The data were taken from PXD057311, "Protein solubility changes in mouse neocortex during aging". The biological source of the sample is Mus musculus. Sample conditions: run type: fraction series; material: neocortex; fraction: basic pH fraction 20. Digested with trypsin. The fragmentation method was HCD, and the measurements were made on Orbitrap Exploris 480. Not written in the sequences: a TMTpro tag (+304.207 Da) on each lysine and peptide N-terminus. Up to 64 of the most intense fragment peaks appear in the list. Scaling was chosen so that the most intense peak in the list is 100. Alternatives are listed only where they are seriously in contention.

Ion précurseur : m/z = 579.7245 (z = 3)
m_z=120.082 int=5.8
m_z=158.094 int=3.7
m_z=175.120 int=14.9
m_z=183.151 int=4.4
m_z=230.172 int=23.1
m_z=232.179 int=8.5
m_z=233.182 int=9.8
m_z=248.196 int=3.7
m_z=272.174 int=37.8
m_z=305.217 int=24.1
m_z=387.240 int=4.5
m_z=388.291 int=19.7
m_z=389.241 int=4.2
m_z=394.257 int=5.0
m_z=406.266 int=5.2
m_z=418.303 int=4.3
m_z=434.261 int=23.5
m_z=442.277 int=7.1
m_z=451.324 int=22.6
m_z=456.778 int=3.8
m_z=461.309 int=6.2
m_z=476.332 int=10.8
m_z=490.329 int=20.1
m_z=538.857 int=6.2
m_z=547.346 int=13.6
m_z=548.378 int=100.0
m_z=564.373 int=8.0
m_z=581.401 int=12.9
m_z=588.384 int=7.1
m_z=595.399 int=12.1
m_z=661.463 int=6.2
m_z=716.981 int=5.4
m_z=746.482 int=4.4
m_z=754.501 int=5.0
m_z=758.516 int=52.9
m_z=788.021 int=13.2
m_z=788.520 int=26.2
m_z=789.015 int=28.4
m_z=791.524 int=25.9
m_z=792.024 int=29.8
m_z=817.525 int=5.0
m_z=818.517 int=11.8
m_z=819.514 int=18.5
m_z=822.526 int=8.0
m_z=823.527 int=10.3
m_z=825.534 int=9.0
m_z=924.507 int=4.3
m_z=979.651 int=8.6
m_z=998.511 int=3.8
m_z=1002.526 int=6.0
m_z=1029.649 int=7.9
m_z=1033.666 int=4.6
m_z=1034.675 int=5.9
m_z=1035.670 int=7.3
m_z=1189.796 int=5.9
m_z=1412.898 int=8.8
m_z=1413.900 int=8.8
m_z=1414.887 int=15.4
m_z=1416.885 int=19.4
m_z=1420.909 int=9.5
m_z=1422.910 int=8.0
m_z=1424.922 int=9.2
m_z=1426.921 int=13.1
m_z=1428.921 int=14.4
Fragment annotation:
* 548.378 = y2
* 758.516 = y4
* 305.217 = whole tag
* 434.261 = b1
* 451.324 = y1
* 490.329 = b3^2
* 547.346 = b2
* 595.399 = b5^2
* 979.651 = b3
* 538.857 = b4^2
* 661.463 = y3
* 1189.796 = b5
* 406.266 = a1
Peptide matches:
1) ELKPLPK (99%)
Modifications: only the fixed ones
Chemical formula: C63[13C]21H144N12[15N]6O19
Calculated monoisotopic mass: 1736.1382 Da
Protein: Serum response factor-binding protein 1 (Srfbp1, Q9CZ91)
Location: 318-324
Organism: Mus musculus